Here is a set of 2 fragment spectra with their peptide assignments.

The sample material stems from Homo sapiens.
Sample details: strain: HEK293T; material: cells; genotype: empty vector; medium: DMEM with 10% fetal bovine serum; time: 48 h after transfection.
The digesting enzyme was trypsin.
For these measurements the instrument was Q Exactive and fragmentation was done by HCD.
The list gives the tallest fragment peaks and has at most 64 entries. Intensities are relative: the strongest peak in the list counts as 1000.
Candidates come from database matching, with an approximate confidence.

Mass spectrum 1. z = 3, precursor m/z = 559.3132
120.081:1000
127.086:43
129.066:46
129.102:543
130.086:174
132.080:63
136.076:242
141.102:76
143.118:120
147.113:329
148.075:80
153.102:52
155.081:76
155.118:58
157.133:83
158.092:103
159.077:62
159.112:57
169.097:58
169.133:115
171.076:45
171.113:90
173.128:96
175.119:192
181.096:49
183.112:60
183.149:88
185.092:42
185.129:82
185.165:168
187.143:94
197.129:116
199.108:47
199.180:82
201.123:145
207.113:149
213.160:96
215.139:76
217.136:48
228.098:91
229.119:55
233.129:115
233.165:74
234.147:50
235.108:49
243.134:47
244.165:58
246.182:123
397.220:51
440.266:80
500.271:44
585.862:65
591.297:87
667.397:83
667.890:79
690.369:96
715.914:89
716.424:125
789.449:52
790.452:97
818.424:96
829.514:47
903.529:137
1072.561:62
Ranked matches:
#1 GSTPYGGVKLEDLIVK	high, 90%
Monoisotopic mass: 1674.9192 Da
Explained intensity: 29%
Neutral mass: 1674.918 Da
Peaks accounted for:
m/z 147.113: y1 +K
m/z 246.182: y2 +V
m/z 716.424: y6
m/z 829.514: y7 +L
m/z 585.862: y11^2
m/z 667.397: y12^2 +Y
m/z 715.914: y13^2 +P
m/z 129.102: y1-H2O
m/z 130.086: y1-NH3
m/z 228.098: b3-H2O
m/z 1072.561: b11-NH3
m/z 136.076: immonium Y
m/z 667.890: y12^2+i

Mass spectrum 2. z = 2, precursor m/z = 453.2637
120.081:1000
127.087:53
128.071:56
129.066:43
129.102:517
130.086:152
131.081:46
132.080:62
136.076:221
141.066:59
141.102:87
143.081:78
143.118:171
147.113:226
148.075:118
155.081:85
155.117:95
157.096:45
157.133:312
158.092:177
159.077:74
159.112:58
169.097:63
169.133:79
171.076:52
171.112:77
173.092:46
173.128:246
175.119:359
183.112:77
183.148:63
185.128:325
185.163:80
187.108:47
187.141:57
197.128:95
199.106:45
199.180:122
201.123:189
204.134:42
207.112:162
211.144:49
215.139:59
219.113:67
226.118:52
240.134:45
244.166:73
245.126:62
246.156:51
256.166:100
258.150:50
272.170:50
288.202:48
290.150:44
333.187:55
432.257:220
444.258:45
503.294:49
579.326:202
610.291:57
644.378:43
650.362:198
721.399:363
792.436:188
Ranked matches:
#1 LAAAFAVSR	high, 95%
Monoisotopic mass: 904.5131 Da
Explained intensity: 52%
Neutral mass: 904.513 Da
Peaks accounted for:
m/z 175.119: y1 +R
m/z 432.257: y4 +AVS
m/z 579.326: y5 +F
m/z 650.362: y6 +A
m/z 721.399: y7 +A
m/z 792.436: y8 +A
m/z 185.128: b2 +LA
m/z 256.166: b3 +A
m/z 644.378: b7
m/z 158.092: y1-NH3
m/z 245.126: y2-NH3
m/z 157.133: a2
m/z 444.258: precursor-H2O^2
m/z 143.081: internal AA
m/z 143.118: internal AV-CO
m/z 159.112: internal VS-CO
m/z 169.097: internal VS-H2O
m/z 171.112: internal AV
m/z 187.108: internal VS
m/z 219.113: internal AF
m/z 290.150: internal AAF
m/z 120.081: immonium F